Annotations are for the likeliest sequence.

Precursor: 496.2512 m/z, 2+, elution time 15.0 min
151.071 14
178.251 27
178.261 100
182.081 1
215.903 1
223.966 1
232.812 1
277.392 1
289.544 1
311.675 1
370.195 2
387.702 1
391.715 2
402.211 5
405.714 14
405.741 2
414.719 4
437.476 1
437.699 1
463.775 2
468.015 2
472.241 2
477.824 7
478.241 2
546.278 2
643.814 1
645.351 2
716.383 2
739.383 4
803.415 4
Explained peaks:
ion	m/z
y_1 +Y	182.081
y_4 +RHA	546.278
y_5 +V	645.351
y_6 +A	716.383
y_7 +S	803.415
y_7 2+	402.211
b_7	739.383
b_7 2+	370.195
b_8 2+ +A	405.714
Peptide: STSAVRHAY
Probability: 99%
Modifications: none | Precursor mass error: -0.4 ppm | Bond coverage: 6 of 8 | Measured neutral mass: 990.488 Da

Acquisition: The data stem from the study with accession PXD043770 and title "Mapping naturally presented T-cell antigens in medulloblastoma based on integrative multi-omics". The specimen is from Homo sapiens. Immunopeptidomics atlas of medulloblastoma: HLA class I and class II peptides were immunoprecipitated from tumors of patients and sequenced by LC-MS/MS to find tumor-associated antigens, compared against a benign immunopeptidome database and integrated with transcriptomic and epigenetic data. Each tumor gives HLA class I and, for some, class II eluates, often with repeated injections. Sample conditions: material: brain tumor tissue; clinical group: medulloblastoma; extract: HLA class I immunoprecipitation (W6/32). No protease was added before measurement. Fragmentation was carried out by CID, with Orbitrap Fusion Lumos as the instrument.